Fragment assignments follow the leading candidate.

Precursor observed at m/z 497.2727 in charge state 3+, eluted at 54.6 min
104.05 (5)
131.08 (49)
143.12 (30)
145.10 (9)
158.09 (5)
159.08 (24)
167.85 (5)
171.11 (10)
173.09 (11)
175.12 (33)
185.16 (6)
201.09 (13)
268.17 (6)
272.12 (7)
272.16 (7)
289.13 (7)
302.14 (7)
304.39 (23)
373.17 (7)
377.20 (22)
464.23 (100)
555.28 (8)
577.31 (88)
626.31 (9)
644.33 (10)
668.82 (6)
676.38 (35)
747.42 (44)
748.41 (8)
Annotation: 175.12 (y1), 377.20 (y3), 464.23 (y4), 577.31 (y5), 676.38 (y6), 747.42 (y7), 159.08 (b2), 272.16 (b3), 644.33 (b7), 158.09 (y1-NH3), 289.13 (y2-NH3), 555.28 (b6-H2O), 626.31 (b7-H2O), 131.08 (a2), 143.12 (AV-CO internal), 145.10 (TA-CO internal), 171.11 (AV internal), 173.09 (TA internal), 201.09 (AE internal), 272.12 (AEA internal), 302.14 (TAE internal), 104.05 (Imm-M)
Candidate sequences:
  SALTAEAVAVLSAMR [99%]
Modified residues: none; Elemental formula: C63H112N18O21S; Precursor mass error: -0.5 ppm; Matched intensity: 90%; Bonds covered: 9 of 14; Source protein: Uncharacterized protein (PCOR1329_LOCUS35949, A0ABN9T638); Residues: 83-97; Measured neutral mass: 1488.796 Da

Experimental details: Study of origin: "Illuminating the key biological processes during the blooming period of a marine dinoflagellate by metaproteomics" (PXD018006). The sample under study is from Prorocentrum donghaiense. The sample: material: cells (field phytoplankton); setting: coastal sea, dinoflagellate bloom area; extract: tryptic peptides, high-pH reversed-phase fraction. Digestion: trypsin. Measured on Q Exactive HF (HCD).